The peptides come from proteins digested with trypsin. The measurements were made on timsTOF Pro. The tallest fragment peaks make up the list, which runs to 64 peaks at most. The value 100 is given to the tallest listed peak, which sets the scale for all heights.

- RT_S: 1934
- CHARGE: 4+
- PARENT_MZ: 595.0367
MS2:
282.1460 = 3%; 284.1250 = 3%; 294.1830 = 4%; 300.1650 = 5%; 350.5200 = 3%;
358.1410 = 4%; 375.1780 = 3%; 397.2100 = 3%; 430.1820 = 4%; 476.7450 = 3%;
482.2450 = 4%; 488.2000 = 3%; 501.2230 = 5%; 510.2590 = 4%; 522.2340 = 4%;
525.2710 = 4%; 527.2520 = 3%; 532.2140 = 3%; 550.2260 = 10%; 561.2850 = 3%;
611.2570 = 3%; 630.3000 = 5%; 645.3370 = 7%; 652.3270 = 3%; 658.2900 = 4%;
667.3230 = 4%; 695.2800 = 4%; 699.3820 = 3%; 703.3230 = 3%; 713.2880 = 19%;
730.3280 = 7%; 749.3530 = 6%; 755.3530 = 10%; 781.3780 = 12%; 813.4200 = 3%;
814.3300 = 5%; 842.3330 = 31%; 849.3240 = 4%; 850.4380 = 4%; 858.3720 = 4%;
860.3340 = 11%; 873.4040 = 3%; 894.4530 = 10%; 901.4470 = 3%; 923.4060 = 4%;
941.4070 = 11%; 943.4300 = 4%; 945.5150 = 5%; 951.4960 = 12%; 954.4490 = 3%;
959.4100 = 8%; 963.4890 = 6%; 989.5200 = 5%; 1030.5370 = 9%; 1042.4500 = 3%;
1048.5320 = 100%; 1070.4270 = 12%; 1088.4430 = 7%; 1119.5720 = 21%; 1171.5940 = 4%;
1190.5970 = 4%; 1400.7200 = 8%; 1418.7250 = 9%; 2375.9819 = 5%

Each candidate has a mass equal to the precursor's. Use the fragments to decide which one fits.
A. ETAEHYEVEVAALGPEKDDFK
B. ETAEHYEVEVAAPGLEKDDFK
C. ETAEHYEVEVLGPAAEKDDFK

Option B. Ion types: b and y; matched: 11 for A, 13 for B and 9 for C.

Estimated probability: 99%
Peaks accounted for: b3-H2O at 284.1250, y2 at 294.1830, int(PGLE) at 397.2100, int(EKDD) at 488.2000, b5-H2O at 550.2260, y12^2 at 645.3370, y5 at 652.3270, b6-H2O at 713.2880, y6 at 781.3780, b7-H2O at 842.3330, b7 at 860.3340, y7 at 894.4530, b8-H2O at 941.4070, y8 at 951.4960, b8 at 959.4100, y9-H2O at 1030.5370, y9 at 1048.5320, b9-H2O at 1070.4270, b9 at 1088.4430, y10 at 1119.5720, y11 at 1190.5970, y13-H2O at 1400.7200, y13 at 1418.7250